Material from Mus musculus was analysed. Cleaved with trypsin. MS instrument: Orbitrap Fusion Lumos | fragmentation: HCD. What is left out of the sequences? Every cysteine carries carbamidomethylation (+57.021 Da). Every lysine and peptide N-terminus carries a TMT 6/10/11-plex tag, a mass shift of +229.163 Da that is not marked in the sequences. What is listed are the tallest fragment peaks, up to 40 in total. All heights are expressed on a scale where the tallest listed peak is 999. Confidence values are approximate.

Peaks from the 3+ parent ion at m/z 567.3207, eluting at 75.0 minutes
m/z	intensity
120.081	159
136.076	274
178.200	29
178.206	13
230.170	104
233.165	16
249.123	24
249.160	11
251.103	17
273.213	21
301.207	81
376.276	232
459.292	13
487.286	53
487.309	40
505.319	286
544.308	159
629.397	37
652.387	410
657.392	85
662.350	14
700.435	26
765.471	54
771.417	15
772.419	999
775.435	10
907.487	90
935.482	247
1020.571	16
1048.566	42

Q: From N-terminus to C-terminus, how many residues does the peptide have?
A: Residues: 10.

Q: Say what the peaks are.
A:
376.276 y1 +K
505.319 y2 +E
652.387 y3 +F
765.471 y4 +L
301.207 b1 +A
487.286 b2 +W
544.308 b3 +G
657.392 b4 +L
772.419 b5 +D
935.482 b6 +Y
1048.566 b7 +L
487.309 y2-H2O
273.213 a1
459.292 a2
629.397 a4
907.487 a6
1020.571 a7
120.081 imm F
136.076 imm Y
230.170 tag ion

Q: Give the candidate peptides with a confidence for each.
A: AWGLDYLFEK
Assignment confidence: confident, 99%
Alternative assignments: -

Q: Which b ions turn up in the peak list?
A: b1, b2, b3, b4, b5, b6 and b7.